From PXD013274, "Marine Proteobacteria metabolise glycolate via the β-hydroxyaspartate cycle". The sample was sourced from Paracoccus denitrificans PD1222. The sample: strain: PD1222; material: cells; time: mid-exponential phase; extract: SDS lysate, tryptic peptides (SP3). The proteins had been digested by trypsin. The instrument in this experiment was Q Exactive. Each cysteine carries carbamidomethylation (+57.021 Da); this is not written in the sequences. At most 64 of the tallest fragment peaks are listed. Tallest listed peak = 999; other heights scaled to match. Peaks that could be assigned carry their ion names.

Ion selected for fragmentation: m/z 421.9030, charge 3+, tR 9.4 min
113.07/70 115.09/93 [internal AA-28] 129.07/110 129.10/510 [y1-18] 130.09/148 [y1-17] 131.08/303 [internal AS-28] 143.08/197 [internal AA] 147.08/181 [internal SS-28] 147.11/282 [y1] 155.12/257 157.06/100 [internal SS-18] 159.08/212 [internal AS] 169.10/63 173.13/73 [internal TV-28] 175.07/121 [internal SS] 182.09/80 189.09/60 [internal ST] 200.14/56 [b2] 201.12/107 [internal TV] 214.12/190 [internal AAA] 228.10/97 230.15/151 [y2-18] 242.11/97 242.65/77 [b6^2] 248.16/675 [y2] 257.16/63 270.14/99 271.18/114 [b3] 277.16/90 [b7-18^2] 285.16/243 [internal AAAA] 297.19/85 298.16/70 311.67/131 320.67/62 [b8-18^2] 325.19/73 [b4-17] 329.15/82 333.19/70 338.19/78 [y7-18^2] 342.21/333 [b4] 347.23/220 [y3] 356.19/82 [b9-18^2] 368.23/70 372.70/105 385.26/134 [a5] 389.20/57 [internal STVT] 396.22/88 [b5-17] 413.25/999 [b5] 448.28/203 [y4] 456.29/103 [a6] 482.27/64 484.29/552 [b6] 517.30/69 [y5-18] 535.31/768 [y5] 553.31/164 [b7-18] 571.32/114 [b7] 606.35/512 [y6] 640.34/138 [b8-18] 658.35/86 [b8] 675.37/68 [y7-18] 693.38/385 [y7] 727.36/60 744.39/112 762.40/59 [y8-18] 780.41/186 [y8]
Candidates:
  KAAAAASSASTVTK 99%
Modifications: none
Chemical formula: C52H94N16O20
Theoretical neutral mass: 1262.6830 Da
Share of listed intensity explained: 84%
From protein: Phasin (Pden_0959, A1B0M6)
Location: 143-156
Protein's organism: Paracoccus denitrificans
Observed mass: 1262.687 Da